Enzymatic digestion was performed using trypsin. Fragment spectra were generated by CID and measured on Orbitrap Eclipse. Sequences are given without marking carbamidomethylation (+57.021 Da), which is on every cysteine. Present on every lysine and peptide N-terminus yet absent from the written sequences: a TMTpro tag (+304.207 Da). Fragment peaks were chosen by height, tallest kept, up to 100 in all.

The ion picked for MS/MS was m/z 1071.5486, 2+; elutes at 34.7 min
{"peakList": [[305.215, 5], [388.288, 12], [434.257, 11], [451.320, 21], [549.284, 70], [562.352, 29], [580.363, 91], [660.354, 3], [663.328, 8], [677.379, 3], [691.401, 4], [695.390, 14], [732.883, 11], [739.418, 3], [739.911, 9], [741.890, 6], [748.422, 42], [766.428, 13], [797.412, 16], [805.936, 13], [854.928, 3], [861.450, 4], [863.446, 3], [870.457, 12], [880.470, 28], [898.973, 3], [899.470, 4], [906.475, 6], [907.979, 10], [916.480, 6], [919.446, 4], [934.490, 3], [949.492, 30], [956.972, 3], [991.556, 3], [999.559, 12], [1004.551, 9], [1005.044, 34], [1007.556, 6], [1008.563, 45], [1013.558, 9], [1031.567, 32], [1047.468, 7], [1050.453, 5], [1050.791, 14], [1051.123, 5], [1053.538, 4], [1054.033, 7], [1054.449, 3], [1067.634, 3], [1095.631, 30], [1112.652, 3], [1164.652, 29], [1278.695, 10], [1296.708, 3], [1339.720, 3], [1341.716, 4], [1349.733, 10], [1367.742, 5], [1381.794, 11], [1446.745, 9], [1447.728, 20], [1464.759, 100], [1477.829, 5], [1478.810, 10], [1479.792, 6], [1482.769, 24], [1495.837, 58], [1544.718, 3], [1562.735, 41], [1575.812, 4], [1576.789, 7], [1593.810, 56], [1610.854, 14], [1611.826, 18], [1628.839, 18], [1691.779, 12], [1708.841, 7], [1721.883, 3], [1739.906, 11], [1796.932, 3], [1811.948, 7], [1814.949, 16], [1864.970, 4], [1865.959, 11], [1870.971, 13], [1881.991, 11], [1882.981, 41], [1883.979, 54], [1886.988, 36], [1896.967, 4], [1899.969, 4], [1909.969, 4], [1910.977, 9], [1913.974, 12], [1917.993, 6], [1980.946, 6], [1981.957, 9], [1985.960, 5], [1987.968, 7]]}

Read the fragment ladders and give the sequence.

A precursor at m/z 1071.5486 with charge 2+ means a neutral mass of 2141.083 Da.

y ladder, starting at 19.018 for water plus a proton, read from the C-terminus:
y1 451.320: +432.302 = K(+304.21)
y2 580.363: +129.043 = E
y3 695.390: +115.027 = D
y4 766.428: +71.038 = A
y5 880.470: +114.042 = N
y6 1047.468: +166.998 = S(+79.97)
y8 1593.810: +546.342 = a mass that would fit K(+304.21) + N
y9 1708.841: +115.031 = D
Interval from the last y ion to the full peptide (MH+): 433.25 = E with the terminal +304.21

The b series goes from the N-terminus, and its starting value is a proton (1.007):
b1 434.257: +433.250 = E with the terminal +304.21
b2 549.284: +115.027 = D
b3 663.328: +114.044 = N
b4 1095.631: +432.303 = K(+304.21)
b ion 1562.735: +467.104 = an unassigned stretch
b ion 1691.779: +129.044 = E
The gap from the last b ion to the whole peptide (MH+, less water) is 432.30, which corresponds to K(+304.21)

Spectrum assigned to EDNKS[Phospho]NADEK (calc. 2141.082 Da).

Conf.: very high, 99%
Fragment annotation: [(451.320, "y1"), (580.363, "y2"), (695.390, "y3"), (766.428, "y4"), (880.470, "y5"), (1047.468, "y6"), (1593.810, "y8"), (797.412, "y8++"), (1708.841, "y9"), (854.928, "y9++"), (434.257, "b1"), (549.284, "b2"), (663.328, "b3"), (1095.631, "b4"), (1562.735, "b8"), (1691.779, "b9"), (562.352, "y2-H2O"), (677.379, "y3-H2O"), (748.422, "y4-H2O"), (863.446, "y5-NH3"), (949.492, "y6-H3PO4"), (1381.794, "y7-H3PO4"), (691.401, "y7-H3PO4++"), (1495.837, "y8-H3PO4"), (1575.812, "y8-H2O"), (1576.789, "y8-NH3"), (1610.854, "y9-H3PO4"), (805.936, "y9-H3PO4++"), (1164.652, "b5-H3PO4"), (1278.695, "b6-H3PO4"), (1349.733, "b7-H3PO4"), (1464.759, "b8-H3PO4"), (1544.718, "b8-H2O"), (732.883, "b8-H3PO4++"), (1067.634, "a4"), (305.215, "tag ion")]